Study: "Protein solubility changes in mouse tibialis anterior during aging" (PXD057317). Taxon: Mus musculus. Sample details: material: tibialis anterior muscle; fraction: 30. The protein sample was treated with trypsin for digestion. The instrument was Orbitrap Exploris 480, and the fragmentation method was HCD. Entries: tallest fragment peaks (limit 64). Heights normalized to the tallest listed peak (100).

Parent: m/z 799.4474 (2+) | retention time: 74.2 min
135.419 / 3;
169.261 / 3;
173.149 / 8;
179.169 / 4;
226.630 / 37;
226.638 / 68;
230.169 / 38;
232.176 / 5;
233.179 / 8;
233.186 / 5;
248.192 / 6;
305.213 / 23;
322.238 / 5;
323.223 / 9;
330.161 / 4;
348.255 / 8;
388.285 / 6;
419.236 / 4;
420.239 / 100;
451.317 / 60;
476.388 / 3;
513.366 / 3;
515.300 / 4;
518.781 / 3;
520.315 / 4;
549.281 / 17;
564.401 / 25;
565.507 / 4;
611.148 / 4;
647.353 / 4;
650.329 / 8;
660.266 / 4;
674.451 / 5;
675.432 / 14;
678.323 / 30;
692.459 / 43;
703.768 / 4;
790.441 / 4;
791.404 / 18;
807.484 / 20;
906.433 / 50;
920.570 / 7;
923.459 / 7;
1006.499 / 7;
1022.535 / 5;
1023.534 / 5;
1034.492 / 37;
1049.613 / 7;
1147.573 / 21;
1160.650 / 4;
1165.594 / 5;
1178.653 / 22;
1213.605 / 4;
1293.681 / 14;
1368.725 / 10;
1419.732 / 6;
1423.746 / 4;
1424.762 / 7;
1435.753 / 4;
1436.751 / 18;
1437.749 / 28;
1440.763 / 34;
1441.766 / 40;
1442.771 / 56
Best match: (+304.21)-DEEIDQLK(+304.21) - 99%
Elemental formula: C57[13C]14H118N12[15N]4O24; Calculated monoisotopic mass: 1596.8856 Da; Mass error: -3.3 ppm; Cleavages seen: 7 of 7; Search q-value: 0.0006; Residues whose order the peaks leave open: none
Peaks accounted for:
451.317 → y1
564.401 → y2
692.459 → y3
807.484 → y4
920.570 → y5
1049.613 → y6
1178.653 → y7
420.239 → b1
549.281 → b2
678.323 → b3
791.404 → b4
906.433 → b5
1034.492 → b6
1147.573 → b7
674.451 → y3-H2O
675.432 → y3-NH3
1160.650 → y7-H2O
650.329 → a3
1006.499 → a6
790.441 → parent-H2O++
305.213 → whole tag